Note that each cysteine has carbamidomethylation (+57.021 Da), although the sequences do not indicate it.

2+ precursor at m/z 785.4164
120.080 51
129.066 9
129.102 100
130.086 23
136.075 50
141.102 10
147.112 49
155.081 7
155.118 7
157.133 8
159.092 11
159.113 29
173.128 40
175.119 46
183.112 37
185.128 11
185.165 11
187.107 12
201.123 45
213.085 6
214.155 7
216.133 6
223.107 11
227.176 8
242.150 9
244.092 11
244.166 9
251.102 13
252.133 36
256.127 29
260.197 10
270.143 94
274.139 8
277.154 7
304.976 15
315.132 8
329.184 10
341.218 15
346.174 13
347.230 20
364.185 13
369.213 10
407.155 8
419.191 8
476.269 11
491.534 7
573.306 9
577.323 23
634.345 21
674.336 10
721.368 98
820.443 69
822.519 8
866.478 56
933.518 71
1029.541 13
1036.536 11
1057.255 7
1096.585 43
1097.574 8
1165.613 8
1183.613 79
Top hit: LSSVSYLVSGTESIK, 99%
Calculated mass: 1568.8298 Da
Precursor error: -7.3 ppm
Bonds covered: 12 of 14
Source protein: Beta-gamma crystallin domain containing 3 (Crybg3, A0A338P6N4)
Location: 1362-1376
Species: Mus musculus
Neutral mass: 1568.818 Da
Labelled peaks: 129.102 -> y1-H2O; 130.086 -> y1-NH3; 136.075 -> immonium Y; 147.112 -> y1; 159.113 -> int SV-CO; 173.128 -> a2; 183.112 -> b2-H2O; 187.107 -> int SV; 201.123 -> b2; 223.107 -> int SY-CO; 251.102 -> int SY; 256.127 -> int SSV-H2O; 260.197 -> y2; 270.143 -> b3-H2O; 274.139 -> int SSV; 277.154 -> int YL; 346.174 -> int SYL-H2O; 347.230 -> y3; 364.185 -> int SYL; 369.213 -> b4-H2O; 476.269 -> y4; 577.323 -> y5; 634.345 -> y6; 721.368 -> y7; 820.443 -> y8; 933.518 -> y9; 1096.585 -> y10; 1165.613 -> y11-H2O; 1183.613 -> y11

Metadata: The biological source of the sample is Mus musculus. Recorded for this sample: material: male germ cells; fraction: fraction 4. Protein cleavage by trypsin. Fragmentation: HCD; instrument: Q Exactive HF.